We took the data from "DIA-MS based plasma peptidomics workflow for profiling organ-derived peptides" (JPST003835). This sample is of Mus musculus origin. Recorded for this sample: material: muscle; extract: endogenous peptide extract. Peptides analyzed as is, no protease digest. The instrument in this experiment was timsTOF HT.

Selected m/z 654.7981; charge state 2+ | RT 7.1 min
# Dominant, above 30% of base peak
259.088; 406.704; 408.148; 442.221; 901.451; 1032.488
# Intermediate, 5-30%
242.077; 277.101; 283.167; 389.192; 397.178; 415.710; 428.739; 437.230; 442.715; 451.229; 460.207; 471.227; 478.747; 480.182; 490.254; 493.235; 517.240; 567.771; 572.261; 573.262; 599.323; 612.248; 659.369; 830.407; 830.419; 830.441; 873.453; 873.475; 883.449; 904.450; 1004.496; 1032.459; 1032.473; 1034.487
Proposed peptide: IRAGGSGSGSAMEE (90%)
Error: +3.1 ppm
Intensity explained: 59%
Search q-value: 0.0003
From protein: Seminal vesicle secretory protein 5 (Svs5, P30933)
Assigned peaks: {"259.09": "y2-18", "277.10": "y2", "406.70": "b10-18^2", "408.15": "y3", "415.71": "b10^2", "442.22": "b11-18^2", "442.72": "b11-17^2", "451.23": "b11^2", "572.26": "b13-18^2", "599.32": "b7", "830.41": "b10", "873.45": "a11", "883.45": "b11-18", "901.45": "b11", "1004.50": "a12", "1032.49": "b12"}